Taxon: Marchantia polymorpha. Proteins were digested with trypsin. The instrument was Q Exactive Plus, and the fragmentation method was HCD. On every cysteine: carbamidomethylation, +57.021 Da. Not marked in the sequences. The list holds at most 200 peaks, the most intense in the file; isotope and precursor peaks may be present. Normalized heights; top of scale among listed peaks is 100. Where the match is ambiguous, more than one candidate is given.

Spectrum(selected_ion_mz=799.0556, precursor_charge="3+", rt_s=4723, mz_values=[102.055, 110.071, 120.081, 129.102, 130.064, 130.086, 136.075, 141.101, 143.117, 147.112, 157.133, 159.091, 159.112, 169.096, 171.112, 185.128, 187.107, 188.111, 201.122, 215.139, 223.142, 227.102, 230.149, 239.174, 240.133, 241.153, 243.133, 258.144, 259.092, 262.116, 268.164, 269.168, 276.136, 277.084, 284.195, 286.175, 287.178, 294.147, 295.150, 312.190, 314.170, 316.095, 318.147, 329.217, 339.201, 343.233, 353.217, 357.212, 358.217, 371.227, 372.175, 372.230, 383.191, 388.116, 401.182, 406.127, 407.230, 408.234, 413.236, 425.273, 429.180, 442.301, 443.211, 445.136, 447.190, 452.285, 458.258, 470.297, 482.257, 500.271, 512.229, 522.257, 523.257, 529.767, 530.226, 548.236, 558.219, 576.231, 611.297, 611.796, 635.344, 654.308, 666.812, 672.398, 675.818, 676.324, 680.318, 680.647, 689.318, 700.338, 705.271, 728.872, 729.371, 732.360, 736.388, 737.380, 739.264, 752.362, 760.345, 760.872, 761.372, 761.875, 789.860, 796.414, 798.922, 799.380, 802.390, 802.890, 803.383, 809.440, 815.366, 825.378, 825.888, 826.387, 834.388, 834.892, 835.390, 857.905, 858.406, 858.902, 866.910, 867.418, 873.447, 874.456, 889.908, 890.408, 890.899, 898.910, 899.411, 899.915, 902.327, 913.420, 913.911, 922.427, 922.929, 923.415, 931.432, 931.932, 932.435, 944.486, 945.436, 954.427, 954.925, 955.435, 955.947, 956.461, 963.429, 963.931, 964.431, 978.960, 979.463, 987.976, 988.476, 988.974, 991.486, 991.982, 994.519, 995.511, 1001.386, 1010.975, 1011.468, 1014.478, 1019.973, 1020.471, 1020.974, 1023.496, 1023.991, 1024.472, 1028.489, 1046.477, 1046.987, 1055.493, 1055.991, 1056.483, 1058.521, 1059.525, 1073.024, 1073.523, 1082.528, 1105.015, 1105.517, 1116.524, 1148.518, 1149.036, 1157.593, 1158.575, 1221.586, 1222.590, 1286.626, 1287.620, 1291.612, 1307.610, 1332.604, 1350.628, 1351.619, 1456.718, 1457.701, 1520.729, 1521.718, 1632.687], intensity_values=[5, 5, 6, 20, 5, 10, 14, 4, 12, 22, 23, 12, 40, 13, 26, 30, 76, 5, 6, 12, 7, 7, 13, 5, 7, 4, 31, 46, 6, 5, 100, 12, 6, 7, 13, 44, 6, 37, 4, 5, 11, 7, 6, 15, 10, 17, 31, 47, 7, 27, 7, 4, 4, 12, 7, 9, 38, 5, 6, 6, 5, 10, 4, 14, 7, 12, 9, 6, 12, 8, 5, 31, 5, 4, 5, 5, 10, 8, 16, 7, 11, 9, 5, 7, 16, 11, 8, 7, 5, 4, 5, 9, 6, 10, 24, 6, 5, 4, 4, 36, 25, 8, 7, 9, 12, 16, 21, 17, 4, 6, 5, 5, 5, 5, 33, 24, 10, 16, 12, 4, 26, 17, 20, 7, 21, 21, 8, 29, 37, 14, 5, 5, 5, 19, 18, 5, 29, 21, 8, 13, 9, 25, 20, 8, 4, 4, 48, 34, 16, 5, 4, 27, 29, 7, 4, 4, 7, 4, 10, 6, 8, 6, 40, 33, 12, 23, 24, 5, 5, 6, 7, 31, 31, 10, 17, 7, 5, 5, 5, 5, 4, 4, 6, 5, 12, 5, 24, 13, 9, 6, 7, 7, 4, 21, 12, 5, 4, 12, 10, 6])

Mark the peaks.
y1 +K 147.11; y2 +M[Oxidation] 294.15; y3 +I 407.23; y4 +D 522.26; y5 +I 635.34; y6 +T 736.39; y7 +H 873.45; y8 +A 944.49; y9 +N 1058.52; y9 2+ 529.77; y10 +Y 1221.59; y10 2+ 611.30; y11 +E 1350.63; y11 2+ 675.82; y12 2+ +L 732.36; y13 +G 1520.73; y13 2+ 760.87; y14 2+ +M[Oxidation] 834.39; y15 2+ +E 898.91; y16 2+ +E 963.43; y17 2+ +L 1019.97; y18 2+ +A 1055.49; y19 2+ +V 1105.02; b2 +VS 187.11; b3 +V 286.18; b4 +A 357.21; b5 +L 470.30; y1-H2O 129.10; y1-NH3 130.09; y2-CH4SO 230.15; y2-H2O 276.14; y3-CH4SO 343.23; y4-CH4SO 458.26; y10-CH4SO 1157.59; y11-CH4SO 1286.63; y11-H2O 2+ 666.81; y13-CH4SO 2+ 728.87; y13-NH3 2+ 752.36; y14-CH4SO 2+ 802.39; y14-H2O 2+ 825.38; y15-CH4SO 2+ 866.91; y15-H2O 2+ 889.91; y16-CH4SO 2+ 931.43; y16-H2O 2+ 954.43; y17-CH4SO 2+ 987.98; y17-H2O 2+ 1010.98; y18-CH4SO 2+ 1023.50; y18-H2O 2+ 1046.48; y19-CH4SO 2+ 1073.02; b2-H2O 169.10; b3-H2O 268.16; b4-H2O 339.20; b5-H2O 452.29; a2 159.11; a4 329.22; a5 442.30; int VA-CO 143.12; int AL-CO 157.13; int VA 171.11; int AL 185.13; int TI 215.14; int SVA-H2O 240.13; int LE 243.13; int SVA 258.14; int EE 259.09; int EM[Oxidation] 277.08; int VAL 284.20; int ALE 314.17; int M[Oxidation]GL 318.15; int SVAL 371.23; int LEE 372.18; int EEM[Oxidation]-H2O 388.12; int EEM[Oxidation] 406.13; int VALE 413.24; int ALEE 443.21; int EM[Oxidation]GL 447.19; imm(E) 102.06; imm(H) 110.07; imm(Y) 136.08; b2 isotope 188.11; b3-H2O isotope 269.17; b3 isotope 287.18; y2 isotope 295.15; b4 isotope 358.22; int SVAL isotope 372.23; y3 isotope 408.23; y4 isotope 523.26; y10 2+ isotope 611.80; y11 2+ isotope 676.32; y13-CH4SO 2+ isotope 729.37; y13 2+ isotope 761.37; y13 2+ 2nd isotope 761.88; y14-CH4SO 2+ isotope 802.89; y14 2+ isotope 834.89; y14 2+ 2nd isotope 835.39; y15-CH4SO 2+ isotope 867.42; y7 isotope 874.46; y15-H2O 2+ isotope 890.41; y15 2+ isotope 899.41; y15 2+ 2nd isotope 899.92; y16-CH4SO 2+ isotope 931.93; y16-CH4SO 2+ 2nd isotope 932.44; y16-H2O 2+ isotope 954.93; y16-H2O 2+ 2nd isotope 955.44; y16 2+ isotope 963.93; y16 2+ 2nd isotope 964.43; y17-CH4SO 2+ isotope 988.48; y17-CH4SO 2+ 2nd isotope 988.97; y17-H2O 2+ isotope 1011.47; y17 2+ isotope 1020.47; y17 2+ 2nd isotope 1020.97; y18-CH4SO 2+ isotope 1023.99; y18-H2O 2+ isotope 1046.99; y18 2+ isotope 1055.99; y9 isotope 1059.53; y19-CH4SO 2+ isotope 1073.52; y19 2+ isotope 1105.52; y10 isotope 1222.59; y11-CH4SO isotope 1287.62; y11 isotope 1351.62

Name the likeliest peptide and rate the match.
VSVALEEM[Oxidation]GLEYNAHTIDIM[Oxidation]K, confident, 99%

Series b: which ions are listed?
b2, b3, b4 and b5.

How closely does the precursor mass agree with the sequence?
Error in ppm: +0.1 (calculated m/z 799.0555).

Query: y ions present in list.
y1, y2, y3, y4, y5, y6, y7, y8, y9, y10, y11, y12, y13, y14, y15, y16, y17, y18 and y19.